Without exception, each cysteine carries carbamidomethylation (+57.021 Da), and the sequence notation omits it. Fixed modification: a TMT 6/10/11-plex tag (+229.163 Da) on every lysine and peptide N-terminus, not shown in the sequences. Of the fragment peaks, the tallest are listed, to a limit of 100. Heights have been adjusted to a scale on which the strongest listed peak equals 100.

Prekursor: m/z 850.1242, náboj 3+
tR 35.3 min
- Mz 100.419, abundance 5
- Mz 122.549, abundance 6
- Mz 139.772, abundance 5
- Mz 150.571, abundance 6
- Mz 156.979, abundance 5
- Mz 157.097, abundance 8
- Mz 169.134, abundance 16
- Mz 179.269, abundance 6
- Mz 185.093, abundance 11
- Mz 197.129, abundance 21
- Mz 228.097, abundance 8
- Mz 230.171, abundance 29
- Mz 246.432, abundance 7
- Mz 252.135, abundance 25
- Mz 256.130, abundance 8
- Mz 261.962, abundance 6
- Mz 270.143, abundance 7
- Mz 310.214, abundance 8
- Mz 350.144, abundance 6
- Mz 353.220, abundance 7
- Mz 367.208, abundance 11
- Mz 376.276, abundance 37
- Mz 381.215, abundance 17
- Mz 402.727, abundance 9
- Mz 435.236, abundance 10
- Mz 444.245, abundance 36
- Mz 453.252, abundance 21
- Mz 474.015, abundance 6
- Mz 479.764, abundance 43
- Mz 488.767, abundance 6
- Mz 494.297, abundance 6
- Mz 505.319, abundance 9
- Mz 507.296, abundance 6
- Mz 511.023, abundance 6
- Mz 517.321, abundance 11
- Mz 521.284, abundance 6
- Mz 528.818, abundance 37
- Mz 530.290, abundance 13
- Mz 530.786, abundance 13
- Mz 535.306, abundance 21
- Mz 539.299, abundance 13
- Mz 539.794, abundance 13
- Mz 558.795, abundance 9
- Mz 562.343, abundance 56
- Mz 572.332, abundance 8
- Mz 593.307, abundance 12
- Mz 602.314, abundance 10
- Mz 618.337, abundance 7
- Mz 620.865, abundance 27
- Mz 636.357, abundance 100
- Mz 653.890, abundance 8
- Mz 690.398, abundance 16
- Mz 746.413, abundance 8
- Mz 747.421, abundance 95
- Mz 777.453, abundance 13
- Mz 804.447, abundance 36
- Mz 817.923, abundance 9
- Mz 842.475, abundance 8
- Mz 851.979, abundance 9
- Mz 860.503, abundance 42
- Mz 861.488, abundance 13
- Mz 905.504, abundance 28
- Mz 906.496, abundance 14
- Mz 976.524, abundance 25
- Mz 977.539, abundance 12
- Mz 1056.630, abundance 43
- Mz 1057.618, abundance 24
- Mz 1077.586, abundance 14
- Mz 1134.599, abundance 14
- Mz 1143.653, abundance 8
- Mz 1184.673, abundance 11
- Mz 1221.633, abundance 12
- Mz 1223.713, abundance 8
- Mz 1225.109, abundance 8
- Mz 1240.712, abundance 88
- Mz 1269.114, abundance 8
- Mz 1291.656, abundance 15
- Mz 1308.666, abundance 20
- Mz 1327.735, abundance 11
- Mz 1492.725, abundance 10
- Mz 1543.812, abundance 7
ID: SAFTPATATGSSPSPVLGQGEK (prob. 99%)
Elemental formula: C106[13C]8H184N26[15N]2O37 | Mass error: -3.1 ppm | Intensity explained: 64% | Bonds covered: 17 of 21 | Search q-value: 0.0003 | Protein: Intersectin-1 (Itsn1, Q9Z0R4) | Taxon: Mus musculus | Precursor neutral mass: 2547.351 Da
Peak assignments:
  376.276 y1 +K
  505.319 y2 +E
  562.343 y3 +G
  690.398 y4 +Q
  747.421 y5 +G
  860.503 y6 +L
  1056.630 y8 +PV
  528.818 y8^2
  1143.653 y9 +S
  572.332 y9^2
  1240.712 y10 +P
  620.865 y10^2
  1327.735 y11 +S
  535.306 b3 +SAF
  636.357 b4 +T
  804.447 b6 +PA
  905.504 b7 +T
  976.524 b8 +A
  1077.586 b9 +T
  1134.599 b10 +G
  1221.633 b11 +S
  1308.666 b12 +S
  618.337 b4-H2O
  157.097 int(SP-CO)
  169.134 int(PV-CO)
  185.093 int(SP)
  197.129 int(PV)
  252.135 int(TPA-H2O)
  270.143 int(TPA)
  310.214 int(PVL)
  381.215 int(PSPV)
  494.297 int(PSPVL)
  230.171 intact tag

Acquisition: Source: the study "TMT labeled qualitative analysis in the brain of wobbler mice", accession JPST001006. The biological material was derived from Mus musculus. Brain proteins digested, TMT-labelled, pooled, high-pH reversed-phase fractionated; LC-MS/MS on Q Exactive. Sample conditions: material: brain; tmt mix: wobbler and wild type; fraction: 12. The proteins underwent trypsin digestion. Note that the instrument was Q Exactive.